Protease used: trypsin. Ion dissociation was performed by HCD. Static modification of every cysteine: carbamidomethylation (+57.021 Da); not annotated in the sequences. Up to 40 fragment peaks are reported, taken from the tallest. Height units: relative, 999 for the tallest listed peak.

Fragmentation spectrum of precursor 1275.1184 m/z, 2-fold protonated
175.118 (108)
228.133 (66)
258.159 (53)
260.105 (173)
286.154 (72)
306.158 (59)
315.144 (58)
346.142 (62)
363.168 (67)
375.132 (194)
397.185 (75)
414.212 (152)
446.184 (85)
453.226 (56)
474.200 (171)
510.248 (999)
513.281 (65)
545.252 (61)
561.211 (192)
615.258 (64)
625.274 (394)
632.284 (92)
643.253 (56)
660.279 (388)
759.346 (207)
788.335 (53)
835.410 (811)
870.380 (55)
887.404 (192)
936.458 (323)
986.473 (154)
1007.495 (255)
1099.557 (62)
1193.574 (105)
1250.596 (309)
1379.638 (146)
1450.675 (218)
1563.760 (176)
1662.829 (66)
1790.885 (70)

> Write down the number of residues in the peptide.
22 residues long.

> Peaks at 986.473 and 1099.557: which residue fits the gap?
The gap comes to 113.084. The residue that fits is leucine or isoleucine (L/I), residue mass 113.084.

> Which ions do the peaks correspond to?
y1 +R (175.12), y2 +M (306.16), y3 +F (453.23), y4 +G (510.25), y5 +N[Deamidated] (625.27), y7 +PL (835.41), y8 +T (936.46), y9 +A (1007.50), y10 +W (1193.57), y11 +G (1250.60), y12 +E (1379.64), y13 +A (1450.68), y14 +L (1563.76), y15 +V (1662.83), y16 +Q (1790.89), b3 +VDM (346.14), b4 +Q (474.20), b5 +W (660.28), b6 +V (759.35), b7 +Q (887.40), b8 +V (986.47), b9 +L (1099.56), b5-NH3 (643.25), b7-NH3 (870.38), a5 (632.28), int VQ (228.13), int WV-CO (258.16), int MQ (260.11), int WV (286.15), int QW (315.14), int DMQ (375.13), int QWV (414.21), int MQW (446.18), int WVQV (513.28), int MQWV (545.25), int DMQW (561.21)

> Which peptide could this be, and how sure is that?
VDMQWVQVLAEGWATPLN[Deamidated]GFMR, 0.99

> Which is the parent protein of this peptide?
Bifunctional 3'-phosphoadenosine 5'-phosphosulfate synthase 1 (PAPSS1, O43252), residues 262 to 283.

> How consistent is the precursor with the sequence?
By calculation the m/z is 1275.1194, which means an error of -0.8 ppm.

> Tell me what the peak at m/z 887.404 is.
m/z 887.404 corresponds to b7, i.e. the first 7 residues (VDMQWVQ), charge 1+.

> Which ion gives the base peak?
It is y4 at m/z 510.248: the last 4 residues (GFMR), charge 1+.